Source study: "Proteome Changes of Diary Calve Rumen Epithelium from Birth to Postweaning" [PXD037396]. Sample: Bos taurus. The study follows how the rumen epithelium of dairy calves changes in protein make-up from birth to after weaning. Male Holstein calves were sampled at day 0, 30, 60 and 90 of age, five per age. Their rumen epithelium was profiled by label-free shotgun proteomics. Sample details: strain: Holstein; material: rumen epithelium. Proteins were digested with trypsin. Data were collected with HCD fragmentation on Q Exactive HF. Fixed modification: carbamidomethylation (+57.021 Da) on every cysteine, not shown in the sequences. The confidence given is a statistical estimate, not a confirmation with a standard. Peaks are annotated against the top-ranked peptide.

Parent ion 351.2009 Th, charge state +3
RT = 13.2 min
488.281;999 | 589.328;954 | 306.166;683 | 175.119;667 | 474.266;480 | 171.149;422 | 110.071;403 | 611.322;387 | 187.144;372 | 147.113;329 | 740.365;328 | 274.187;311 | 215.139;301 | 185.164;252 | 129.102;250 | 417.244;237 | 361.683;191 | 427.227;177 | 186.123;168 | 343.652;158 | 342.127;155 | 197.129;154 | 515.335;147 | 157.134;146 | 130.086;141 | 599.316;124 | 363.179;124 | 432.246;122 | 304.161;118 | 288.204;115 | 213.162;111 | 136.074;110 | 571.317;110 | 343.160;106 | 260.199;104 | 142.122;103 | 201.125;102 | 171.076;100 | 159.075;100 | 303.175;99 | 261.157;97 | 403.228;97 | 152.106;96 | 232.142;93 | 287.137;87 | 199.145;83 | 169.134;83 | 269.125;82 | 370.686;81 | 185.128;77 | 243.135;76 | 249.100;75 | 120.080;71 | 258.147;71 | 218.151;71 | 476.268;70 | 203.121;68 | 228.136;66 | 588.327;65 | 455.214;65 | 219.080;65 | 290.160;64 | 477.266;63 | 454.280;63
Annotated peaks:
y1 +R 175.119
y2 +V 274.187
y3 +E 403.228
y4 +A 474.266
y5 +H 611.322
y5^2 306.166
y6 +E 740.365
y6^2 370.686
y7^2 +L 427.227
b2 +VV 199.145
y6-18^2 361.683
a2 171.149
imm H 110.071
Plausible peptides:
* VVLEHAEVR (99%)
Modified residues: none
Chemical formula: C46H78N14O14
Calculated mass: 1050.5822 Da
Backbone bonds with an ion: 7 of 8
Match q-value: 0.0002
Protein match: Coatomer subunit gamma-1 (COPG1, P53620)
Location: 480-488
Stretches of unproven order: none